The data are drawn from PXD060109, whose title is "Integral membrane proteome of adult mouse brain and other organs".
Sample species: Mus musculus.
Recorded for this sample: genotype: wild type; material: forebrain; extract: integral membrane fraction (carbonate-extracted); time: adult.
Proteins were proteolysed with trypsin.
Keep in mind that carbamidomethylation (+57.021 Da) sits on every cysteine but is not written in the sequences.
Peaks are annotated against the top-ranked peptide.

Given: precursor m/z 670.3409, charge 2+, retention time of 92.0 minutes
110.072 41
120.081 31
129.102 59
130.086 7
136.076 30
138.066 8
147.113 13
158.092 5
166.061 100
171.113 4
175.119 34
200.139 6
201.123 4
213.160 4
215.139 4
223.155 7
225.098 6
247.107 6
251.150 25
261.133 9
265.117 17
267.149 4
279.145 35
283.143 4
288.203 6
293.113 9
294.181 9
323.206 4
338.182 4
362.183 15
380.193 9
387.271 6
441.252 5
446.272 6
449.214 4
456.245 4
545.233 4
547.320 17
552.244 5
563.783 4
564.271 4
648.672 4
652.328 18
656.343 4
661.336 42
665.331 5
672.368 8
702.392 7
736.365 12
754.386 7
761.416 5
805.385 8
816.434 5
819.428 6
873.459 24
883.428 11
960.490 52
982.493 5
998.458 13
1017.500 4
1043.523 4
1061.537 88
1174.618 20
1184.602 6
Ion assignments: imm(H) 110.07 | a1+ 138.07 | y1-NH3+ 158.09 | b1+ 166.06 | y1+ 175.12 | int. VI 213.16 | int. LT 215.14 | a2+ 251.15 | b2-H2O+ 261.13 | b2+ 279.15 | y2+ 288.20 | b3-H2O+ 362.18 | b3+ 380.19 | y3+ 387.27 | b4-H2O+ 449.21 | precursor-H2O++ 661.34 | y5+ 702.39 | y6+ 816.43 | y7+ 873.46 | y8+ 960.49 | y9-H2O+ 1043.52 | y9+ 1061.54 | y10+ 1174.62
Proposed peptides:
  (+27.99)-HLTSGNWEVIR (0.85)
Precursor error: -0.6 ppm | Bonds covered: 9 of 10 | Order taken from the database: W7-E8